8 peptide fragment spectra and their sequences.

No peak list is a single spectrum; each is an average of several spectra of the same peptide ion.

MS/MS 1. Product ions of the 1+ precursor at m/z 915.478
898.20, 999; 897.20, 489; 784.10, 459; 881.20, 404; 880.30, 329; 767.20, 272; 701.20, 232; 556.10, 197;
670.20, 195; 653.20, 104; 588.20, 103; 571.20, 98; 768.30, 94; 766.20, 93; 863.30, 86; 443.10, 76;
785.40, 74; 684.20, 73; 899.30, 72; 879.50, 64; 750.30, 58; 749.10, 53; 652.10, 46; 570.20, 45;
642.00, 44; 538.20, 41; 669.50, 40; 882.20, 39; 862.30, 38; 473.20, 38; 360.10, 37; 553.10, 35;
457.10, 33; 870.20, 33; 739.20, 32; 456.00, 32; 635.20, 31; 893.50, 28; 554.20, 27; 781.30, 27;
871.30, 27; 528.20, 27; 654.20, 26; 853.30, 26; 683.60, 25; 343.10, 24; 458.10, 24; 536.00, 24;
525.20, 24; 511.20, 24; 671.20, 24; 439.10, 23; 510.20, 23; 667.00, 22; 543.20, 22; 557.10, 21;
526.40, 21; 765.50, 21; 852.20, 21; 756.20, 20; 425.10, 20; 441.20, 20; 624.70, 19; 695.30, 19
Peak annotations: y5 588.20, y6 701.20, b5 556.10, b6 670.20, b7 784.10, y5-NH3 571.20, b7-H2O 766.20, precursor-H2O 897.20, b5 iso1 557.10, b6 iso1 671.20
Best candidate: DVLDLNNL
Confidence: 99%
Cleavages seen: 5 of 7

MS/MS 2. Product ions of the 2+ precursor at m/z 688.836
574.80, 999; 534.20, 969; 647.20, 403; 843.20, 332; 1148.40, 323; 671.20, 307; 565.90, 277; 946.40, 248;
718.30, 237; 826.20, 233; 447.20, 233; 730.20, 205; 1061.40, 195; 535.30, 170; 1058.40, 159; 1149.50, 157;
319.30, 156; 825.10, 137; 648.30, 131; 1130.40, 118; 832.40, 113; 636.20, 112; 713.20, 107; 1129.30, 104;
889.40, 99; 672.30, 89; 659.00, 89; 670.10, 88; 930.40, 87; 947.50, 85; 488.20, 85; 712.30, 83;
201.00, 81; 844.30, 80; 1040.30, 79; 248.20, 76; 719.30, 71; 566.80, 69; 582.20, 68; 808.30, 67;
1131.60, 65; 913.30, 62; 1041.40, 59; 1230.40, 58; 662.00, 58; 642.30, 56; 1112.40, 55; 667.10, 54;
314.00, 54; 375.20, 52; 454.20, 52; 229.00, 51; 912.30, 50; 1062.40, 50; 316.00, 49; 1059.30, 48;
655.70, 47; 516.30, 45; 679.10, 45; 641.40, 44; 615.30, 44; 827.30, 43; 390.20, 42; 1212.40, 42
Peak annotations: y2 248.20, y3 319.30, y4 390.20, y5 447.20, y6 534.20, y7 647.20, y8 718.30, y9 832.40, y10 889.40, y11 946.40, y12 1061.40, y13 1148.40, y13^2 574.80, b2 229.00, b3 316.00, b5 488.20, b8 730.20, b9 843.20, b10 930.40, b12 1058.40, b13 1129.30, b14 1230.40, y6-H2O 516.30, y13-H2O 1130.40, y13-H2O^2 565.90, b8-NH3 713.20, b9-NH3 826.20, b10-H2O 912.30, b10-NH3 913.30, b12-H2O 1040.30, b13-NH3 1112.40, b14-H2O 1212.40, a2 201.00, y6 iso1 535.30, y7 iso1 648.30, y8 iso1 719.30, b9-NH3 iso1 827.30, b9 iso1 844.30, y11 iso1 947.50, b12 iso1 1059.30, y12 iso1 1062.40, y13-H2O iso1 1131.60, y13 iso1 1149.50
Best candidate: DISDGGNAISGAATK
Confidence: 99%
Cleavages seen: 13 of 14

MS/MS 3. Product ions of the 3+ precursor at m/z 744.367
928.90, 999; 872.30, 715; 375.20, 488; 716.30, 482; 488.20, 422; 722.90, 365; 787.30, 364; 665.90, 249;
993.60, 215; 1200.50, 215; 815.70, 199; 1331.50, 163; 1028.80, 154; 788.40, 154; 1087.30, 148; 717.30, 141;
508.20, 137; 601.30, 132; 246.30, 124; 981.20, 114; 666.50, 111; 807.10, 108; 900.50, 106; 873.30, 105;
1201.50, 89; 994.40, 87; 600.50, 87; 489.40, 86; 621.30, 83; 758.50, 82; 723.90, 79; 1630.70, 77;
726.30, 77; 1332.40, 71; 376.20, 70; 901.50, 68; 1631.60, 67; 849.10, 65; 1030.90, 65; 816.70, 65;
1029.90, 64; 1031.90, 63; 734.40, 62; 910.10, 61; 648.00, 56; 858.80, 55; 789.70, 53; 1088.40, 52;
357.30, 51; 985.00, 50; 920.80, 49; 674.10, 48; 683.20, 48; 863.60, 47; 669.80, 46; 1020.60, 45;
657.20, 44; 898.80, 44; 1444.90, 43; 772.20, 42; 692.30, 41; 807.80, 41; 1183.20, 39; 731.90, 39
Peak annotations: y3 375.20, y4 488.20, y5 601.30, y6 716.30, y7 787.30, y8 900.50, y19^2 1030.90, b8 772.20, b11 1087.30, b12 1200.50, b12^2 600.50, b13 1331.50, b13^2 666.50, b14^2 722.90, b15^2 758.50, b16 1630.70, b16^2 815.70, b17^2 872.30, b18^2 928.90, b19^2 993.60, b20^2 1028.80, b7-H2O 683.20, b13-H2O^2 657.20, y3 iso1 376.20, y4 iso1 489.40, y6 iso1 717.30, y7 iso1 788.40, y8 iso1 901.50, b11 iso1 1088.40, b12 iso1 1201.50, b13 iso1 1332.40, b16 iso1 1631.60
Best candidate: AVEENTGADAELMLADIIEAR
Confidence: 99%
Cleavages seen: 12 of 20

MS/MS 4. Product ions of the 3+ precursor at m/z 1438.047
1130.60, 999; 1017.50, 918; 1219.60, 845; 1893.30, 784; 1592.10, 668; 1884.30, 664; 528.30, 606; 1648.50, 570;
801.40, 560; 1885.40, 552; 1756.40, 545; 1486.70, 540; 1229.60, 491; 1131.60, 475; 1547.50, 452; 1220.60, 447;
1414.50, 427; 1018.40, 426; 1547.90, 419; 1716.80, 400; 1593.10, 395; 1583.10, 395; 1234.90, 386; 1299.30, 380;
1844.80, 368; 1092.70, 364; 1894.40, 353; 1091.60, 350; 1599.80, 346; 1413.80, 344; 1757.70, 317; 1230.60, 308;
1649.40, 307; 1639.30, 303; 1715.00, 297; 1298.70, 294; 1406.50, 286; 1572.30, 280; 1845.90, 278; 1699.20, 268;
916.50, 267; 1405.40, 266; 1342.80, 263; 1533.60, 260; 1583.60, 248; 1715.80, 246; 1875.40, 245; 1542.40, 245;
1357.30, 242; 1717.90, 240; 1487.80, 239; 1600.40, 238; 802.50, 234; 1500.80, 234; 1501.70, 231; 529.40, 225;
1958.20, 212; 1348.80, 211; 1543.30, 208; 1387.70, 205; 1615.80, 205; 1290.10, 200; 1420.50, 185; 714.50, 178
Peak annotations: y5 528.30, y6 714.50, y7 801.40, y8 916.50, y9 1017.50, y10 1130.60, y11 1229.60, y14 1486.70, y15 1615.80, y16 1716.80, y18 1844.80, y21^2 1092.70, y26^2 1357.30, y27^2 1406.50, y30^2 1547.50, y41^3 1414.50, b11 1091.60, b12 1219.60, b14 1387.70, b15 1500.80, b16 1599.80, b17 1715.00, b24^2 1234.90, b28^2 1413.80, b31^2 1542.40, b32^2 1592.10, b33^2 1648.50, b34^2 1699.20, b35^2 1756.40, b37^2 1893.30, b33-H2O^2 1639.30, b26-NH3^2 or b26-H2O^2 1290.10, b26^2 or b13-H2O 1298.70, y12 or y38^3 1342.80, y5 iso1 529.40, y7 iso1 802.50, y9 iso1 1018.40, y10 iso1 1131.60, b12 iso1 1220.60, y11 iso1 1230.60, y14 iso1 1487.80, b15 iso1 1501.70, b17 iso1 1715.80, y16 iso1 1717.90, y18 iso1 1845.90
Best candidate: AGSATRPFFGVQPALVDNEGNPLEGATEGSLVITDSWPGQAR
Confidence: 99%
Cleavages seen: 19 of 41

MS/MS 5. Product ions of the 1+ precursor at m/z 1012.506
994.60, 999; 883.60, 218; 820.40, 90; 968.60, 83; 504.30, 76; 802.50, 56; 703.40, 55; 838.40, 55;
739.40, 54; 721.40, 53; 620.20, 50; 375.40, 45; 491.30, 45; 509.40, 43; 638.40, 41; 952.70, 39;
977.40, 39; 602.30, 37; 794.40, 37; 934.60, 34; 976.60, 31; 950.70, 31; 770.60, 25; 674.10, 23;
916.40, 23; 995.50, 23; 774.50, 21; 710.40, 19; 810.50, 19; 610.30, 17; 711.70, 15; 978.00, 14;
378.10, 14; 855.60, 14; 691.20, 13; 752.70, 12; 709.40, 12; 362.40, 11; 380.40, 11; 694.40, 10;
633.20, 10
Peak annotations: y7 883.60, b4-H2O 491.30, b6-H2O 721.40, b7-H2O 820.40, precursor-H2O 994.60
Best candidate: ELHEETVR
Confidence: 99%
Cleavages seen: 1 of 7

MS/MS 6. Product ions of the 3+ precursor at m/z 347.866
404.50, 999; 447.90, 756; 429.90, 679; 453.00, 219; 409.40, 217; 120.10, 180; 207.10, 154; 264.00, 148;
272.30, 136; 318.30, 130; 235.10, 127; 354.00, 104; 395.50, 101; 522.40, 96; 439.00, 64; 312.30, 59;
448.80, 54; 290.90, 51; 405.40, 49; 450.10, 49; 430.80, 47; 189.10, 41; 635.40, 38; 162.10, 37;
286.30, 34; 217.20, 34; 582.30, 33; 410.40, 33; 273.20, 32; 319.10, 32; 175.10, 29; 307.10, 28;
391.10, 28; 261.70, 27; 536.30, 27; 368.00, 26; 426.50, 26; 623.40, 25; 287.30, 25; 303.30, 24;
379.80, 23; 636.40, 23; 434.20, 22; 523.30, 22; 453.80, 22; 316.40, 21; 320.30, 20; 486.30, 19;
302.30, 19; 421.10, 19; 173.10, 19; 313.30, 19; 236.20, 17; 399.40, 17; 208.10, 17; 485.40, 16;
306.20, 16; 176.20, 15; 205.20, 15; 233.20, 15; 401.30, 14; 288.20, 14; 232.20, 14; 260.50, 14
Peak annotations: y2 272.30, y3 409.40, y4 522.40, y4^2 261.70, y5 635.40, y6^2 354.00, y7^2 404.50, y8^2 447.90, b2 235.10, y7-H2O^2 395.50, b2-H2O 217.20, a2 207.10, y5^2 or b3-H2O 318.30, imm(F) 120.10, y3 iso1 410.40, y4 iso1 523.30
Best candidate: FSTALLHPR
Confidence: 99%
Cleavages seen: 7 of 8

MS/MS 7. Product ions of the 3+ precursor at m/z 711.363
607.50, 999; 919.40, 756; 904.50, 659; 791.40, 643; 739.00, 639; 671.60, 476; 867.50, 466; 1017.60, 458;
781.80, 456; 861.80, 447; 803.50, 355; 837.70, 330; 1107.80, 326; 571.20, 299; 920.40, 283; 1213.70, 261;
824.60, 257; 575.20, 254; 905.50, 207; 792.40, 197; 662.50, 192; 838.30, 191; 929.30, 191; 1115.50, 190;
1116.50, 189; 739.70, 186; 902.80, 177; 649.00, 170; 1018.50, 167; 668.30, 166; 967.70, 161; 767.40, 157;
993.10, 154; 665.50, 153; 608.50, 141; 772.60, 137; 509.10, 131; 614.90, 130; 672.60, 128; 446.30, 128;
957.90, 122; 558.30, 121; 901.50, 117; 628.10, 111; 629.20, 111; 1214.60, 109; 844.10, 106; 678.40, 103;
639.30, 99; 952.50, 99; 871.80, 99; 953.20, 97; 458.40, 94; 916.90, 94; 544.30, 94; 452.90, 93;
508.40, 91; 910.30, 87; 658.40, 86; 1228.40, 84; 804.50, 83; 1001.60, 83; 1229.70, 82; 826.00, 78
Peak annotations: y4 446.30, y5 575.20, y7 803.50, y8 904.50, y8^2 452.90, y9 1017.60, y11 1213.70, y11^2 607.50, y12^2 671.60, y14^2 781.80, y15^2 837.70, y16^2 902.80, b5 571.20, b7 791.40, b8 919.40, b10 1115.50, b11^2 614.90, b12^2 665.50, b15^2 844.10, b10^2 or y5-NH3 558.30, b7 iso1 792.40, y7 iso1 804.50, y8 iso1 905.50, b8 iso1 920.40, y9 iso1 1018.50, y11 iso1 1214.60
Best candidate: AQEELGYQPVITLDEGIEK
Confidence: 99%
Cleavages seen: 10 of 18

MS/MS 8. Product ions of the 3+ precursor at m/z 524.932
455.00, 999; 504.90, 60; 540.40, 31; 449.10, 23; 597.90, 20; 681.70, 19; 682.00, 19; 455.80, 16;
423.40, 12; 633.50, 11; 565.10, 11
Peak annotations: y8^2 504.90, y9^2 540.40, y10^2 597.90, y12^3 455.00
Best candidate: E(pyro)VPADAYYGVHTLR
Confidence: 90%
Cleavages seen: 4 of 13

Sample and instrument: The sample under study is from Escherichia coli. Tandem mass spectra were obtained by CID. Expect fragment mass errors of up to 0.5 m/z.